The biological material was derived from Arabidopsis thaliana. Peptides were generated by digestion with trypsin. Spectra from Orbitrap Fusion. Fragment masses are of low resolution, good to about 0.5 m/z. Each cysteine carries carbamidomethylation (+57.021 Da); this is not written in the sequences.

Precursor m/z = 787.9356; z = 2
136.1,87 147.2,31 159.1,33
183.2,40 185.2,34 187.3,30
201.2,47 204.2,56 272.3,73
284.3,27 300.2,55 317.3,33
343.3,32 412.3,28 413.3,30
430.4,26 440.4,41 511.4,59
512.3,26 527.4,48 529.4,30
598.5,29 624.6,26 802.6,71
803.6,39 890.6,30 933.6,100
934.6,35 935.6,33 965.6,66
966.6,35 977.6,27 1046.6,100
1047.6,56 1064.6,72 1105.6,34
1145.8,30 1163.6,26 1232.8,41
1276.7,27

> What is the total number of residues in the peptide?
16 residues.

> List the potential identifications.
SALASVIMGM[Oxidation]APILGK (high)

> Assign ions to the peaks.
y1 at 147.2 | b2 at 159.1 | y2 at 204.2 | b3 at 272.3 | y3 at 317.3 | b4 at 343.3 | b5-18 at 412.3 | y4 or b5 at 430.4 | b6-18 at 511.4 | b6-18 isotope at 512.3 | y5 at 527.4 | b6 at 529.4 | y6 at 598.5 | b7-18 at 624.6 | y8 at 802.6 | y8 isotope at 803.6 | y9 at 933.6 | y9 isotope at 934.6 | b10 at 977.6 | y10 at 1046.6 | y10 isotope at 1047.6 | y11 at 1145.8 | y12 at 1232.8

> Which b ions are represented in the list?
b2, b3, b4, b6 and b10.

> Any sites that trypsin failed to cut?
No, none.